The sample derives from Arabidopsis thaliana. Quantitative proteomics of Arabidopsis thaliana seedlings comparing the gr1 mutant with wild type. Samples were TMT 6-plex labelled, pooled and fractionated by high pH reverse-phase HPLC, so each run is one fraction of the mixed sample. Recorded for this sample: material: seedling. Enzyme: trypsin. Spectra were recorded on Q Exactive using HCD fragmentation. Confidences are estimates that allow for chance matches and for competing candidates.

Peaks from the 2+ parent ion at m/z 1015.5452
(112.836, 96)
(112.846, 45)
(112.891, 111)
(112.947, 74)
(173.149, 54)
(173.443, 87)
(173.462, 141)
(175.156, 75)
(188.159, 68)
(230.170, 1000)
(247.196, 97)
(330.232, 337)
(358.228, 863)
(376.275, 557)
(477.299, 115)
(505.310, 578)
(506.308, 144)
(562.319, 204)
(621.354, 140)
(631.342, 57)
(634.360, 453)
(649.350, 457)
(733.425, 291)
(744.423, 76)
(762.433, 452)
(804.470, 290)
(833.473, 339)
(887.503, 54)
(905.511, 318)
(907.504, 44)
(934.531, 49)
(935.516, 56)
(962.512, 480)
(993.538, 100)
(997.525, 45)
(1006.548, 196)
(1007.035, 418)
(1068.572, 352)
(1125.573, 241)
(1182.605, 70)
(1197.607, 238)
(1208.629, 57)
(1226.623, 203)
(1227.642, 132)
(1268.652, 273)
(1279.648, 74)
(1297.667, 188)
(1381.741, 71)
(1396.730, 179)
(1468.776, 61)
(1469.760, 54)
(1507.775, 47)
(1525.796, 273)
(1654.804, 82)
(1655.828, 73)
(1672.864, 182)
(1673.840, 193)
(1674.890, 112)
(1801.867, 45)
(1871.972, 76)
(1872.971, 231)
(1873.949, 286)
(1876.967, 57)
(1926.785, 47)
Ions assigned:
y1 376.275
y2 505.310
y3 634.360
y4 733.425
y5 804.470
y6 905.511
y7 1068.572
y8 1197.607
y9 1268.652
y10 1381.741
y11 1468.776
y13 1672.864
b1 358.228
b3 562.319
b4 649.350
b5 762.433
b6 833.473
b7 962.512
b8 1125.573
b9 1226.623
b10 1297.667
b11 1396.730
b13 1654.804
y6-H2O 887.503
y13-NH3 1655.828
b4-H2O 631.342
b5-H2O 744.423
b9-H2O 1208.629
b10-H2O 1279.648
b12-H2O 1507.775
a1 330.232
a2 477.299
a4 621.354
precursor-H2O²⁺ 1006.548
precursor-NH3²⁺ 1007.035
tag ion 230.170
Interpretation: [TMT6plex]-QFGSLAEYTAVEEK[TMT6plex] - 0.99
Chemical formula: C86[13C]8H146N18[15N]2O29
Calculated mass: 2029.0774 Da
Precursor error: -0.7 ppm
Cleavages seen: 12 of 13
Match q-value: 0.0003
Stretches of unproven order: F2-G3